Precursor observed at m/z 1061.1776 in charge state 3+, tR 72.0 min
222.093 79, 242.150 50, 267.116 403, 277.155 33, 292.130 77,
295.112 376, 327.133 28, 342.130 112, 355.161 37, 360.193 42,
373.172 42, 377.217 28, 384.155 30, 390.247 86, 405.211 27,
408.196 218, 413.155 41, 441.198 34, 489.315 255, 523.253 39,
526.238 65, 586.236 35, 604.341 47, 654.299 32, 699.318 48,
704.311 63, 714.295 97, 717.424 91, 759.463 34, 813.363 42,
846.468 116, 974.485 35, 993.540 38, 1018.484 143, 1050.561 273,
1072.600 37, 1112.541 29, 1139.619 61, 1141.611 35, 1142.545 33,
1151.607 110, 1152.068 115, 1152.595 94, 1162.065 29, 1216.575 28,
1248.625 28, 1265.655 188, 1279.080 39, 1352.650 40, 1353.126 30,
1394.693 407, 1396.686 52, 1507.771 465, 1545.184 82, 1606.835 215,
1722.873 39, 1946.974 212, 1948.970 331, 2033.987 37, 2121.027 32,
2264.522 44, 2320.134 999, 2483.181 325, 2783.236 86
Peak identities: y8 846.468, y9 +F 993.540, y10 +G 1050.561, y11 +T 1151.607, y12 +N 1265.655, y13 +E 1394.693, y14 +L 1507.771, y15 +V 1606.835, y18^2+ +PED 974.485, y22 2320.134, y23 +Y 2483.181, b2 +MY 295.112, b3 +L 408.196, b6 +AGY 699.318, y12-17 1248.625, y22-17^2+ 1152.068, a2 267.116, LAG internal 242.150, YL internal 277.155, AGY internal 292.130, PED internal 342.130, PTSS internal 373.172, GYY internal 384.155, PEDV internal 441.198
Candidate: MYLAGYYPTSSPEDVLENTGFDLDVSKAV (90%)
PTMs: none
Chemical formula: C143H213N31O49S
Calculated mass: 3180.4849 Da
Precursor mass error: +8.2 ppm
Share of listed intensity explained: 64%
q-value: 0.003
Observed mass: 3180.511 Da
Specificity: one end was not made by the enzyme

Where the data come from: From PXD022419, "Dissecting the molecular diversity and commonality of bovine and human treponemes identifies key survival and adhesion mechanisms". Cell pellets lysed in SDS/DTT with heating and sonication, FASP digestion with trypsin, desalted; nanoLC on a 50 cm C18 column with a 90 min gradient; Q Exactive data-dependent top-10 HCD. Recorded for this sample: organism: Treponema phagedenis; material: cell pellet. Protein cleavage by trypsin. The instrument used was Q Exactive.